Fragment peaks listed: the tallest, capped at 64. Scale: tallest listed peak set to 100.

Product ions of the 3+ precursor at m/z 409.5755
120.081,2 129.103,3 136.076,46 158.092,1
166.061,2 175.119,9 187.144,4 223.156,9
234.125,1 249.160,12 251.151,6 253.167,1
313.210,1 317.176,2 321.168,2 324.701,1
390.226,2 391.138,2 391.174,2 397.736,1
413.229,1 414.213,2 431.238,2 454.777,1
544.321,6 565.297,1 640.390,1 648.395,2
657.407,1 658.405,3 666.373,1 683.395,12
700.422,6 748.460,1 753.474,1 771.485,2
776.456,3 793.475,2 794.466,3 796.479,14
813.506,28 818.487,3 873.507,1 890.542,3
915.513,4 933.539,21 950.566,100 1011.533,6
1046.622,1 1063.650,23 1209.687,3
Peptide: YIHIRIQQR (secure, 99%)
Modifications: none
Molecular formula: C55H91N19O13
Matched intensity: 81%
Cleavages seen: 7 of 8
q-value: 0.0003
Residues the ladder does not order: none
What each peak is:
136.076: immonium Y
158.092: y1-NH3
175.119: y1
223.156: int IH-CO
249.160: a2
251.151: int IH
413.229: y3-H2O
414.213: b3
431.238: y3
544.321: y4
666.373: b5-NH3
683.395: b5
700.422: y5
796.479: b6
813.506: y6
933.539: y7-NH3
950.566: y7
1046.622: y8-NH3
1063.650: y8

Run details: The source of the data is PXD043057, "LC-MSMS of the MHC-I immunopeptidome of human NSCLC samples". Organism(s): Homo sapiens. Frozen tumor tissue homogenized in CHAPS lysis buffer; MHC I complexes immunoprecipitated with W6/32 antibody beads, acid-eluted, peptides desalted on C18 stage tips; label-free nanoLC-MS/MS (C18, positive mode) on Q Exactive HF or Orbitrap Exploris 480. The sample: material: lung tumor tissue; clinical group: non-small cell lung carcinoma; extract: MHC class I immunoprecipitation (W6/32), eluted peptides. Undigested sample; no protease applied.